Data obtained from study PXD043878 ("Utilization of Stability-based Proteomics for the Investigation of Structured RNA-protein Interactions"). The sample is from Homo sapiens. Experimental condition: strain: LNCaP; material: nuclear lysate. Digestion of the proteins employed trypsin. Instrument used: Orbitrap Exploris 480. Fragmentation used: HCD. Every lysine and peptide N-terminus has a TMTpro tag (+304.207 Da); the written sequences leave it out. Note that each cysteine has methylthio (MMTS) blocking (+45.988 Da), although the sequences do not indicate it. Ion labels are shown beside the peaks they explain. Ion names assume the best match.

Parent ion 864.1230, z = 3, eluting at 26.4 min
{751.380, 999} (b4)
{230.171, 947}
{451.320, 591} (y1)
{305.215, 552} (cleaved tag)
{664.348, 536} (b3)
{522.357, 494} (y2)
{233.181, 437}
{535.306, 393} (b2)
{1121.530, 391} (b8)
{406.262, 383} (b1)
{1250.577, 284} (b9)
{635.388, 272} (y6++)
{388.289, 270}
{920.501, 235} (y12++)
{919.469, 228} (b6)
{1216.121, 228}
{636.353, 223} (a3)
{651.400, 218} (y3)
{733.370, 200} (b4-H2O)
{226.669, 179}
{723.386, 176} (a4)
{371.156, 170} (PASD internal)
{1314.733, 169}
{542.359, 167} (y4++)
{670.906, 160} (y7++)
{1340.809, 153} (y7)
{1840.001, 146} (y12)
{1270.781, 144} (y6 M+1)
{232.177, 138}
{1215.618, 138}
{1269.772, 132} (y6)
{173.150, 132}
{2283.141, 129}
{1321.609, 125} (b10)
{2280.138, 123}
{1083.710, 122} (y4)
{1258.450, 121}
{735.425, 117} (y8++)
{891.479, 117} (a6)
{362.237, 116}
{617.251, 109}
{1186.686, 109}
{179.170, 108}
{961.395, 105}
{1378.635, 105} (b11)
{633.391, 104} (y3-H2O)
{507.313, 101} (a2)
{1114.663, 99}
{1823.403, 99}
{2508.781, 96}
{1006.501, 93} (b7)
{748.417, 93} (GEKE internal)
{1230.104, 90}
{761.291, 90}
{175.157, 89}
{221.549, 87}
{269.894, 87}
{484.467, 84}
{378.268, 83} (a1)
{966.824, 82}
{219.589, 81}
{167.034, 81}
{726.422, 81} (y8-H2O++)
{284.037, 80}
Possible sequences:
1. TEESPASDEAGEKEAK - 0.99
Mods: only the fixed ones | Formula: C91[13C]21H183N21[15N]6O41 | Mass error: -4.6 ppm | Intensity explained: 64% | Cleavages seen: 14 of 15 | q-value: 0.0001